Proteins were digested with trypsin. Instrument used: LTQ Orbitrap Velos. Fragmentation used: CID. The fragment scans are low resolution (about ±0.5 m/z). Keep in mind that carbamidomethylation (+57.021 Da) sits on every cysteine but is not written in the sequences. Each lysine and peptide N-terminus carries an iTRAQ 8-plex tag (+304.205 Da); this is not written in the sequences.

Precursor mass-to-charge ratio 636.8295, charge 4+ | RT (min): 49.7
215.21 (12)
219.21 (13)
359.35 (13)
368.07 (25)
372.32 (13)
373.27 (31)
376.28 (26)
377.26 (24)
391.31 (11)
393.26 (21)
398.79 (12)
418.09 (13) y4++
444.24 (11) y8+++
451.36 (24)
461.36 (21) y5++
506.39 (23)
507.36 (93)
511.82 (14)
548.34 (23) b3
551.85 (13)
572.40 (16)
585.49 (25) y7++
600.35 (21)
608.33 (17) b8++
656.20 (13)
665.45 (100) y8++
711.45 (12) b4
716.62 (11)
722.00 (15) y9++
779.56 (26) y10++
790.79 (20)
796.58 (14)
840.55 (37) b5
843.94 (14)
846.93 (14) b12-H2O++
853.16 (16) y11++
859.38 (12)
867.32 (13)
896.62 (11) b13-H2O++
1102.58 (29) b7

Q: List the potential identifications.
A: DAGYEFDICFTSVQKR
Match confidence: firm

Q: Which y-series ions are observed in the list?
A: y4, y5, y7, y8, y9, y10 and y11.

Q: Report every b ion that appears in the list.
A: b3, b4, b5, b7 and b8.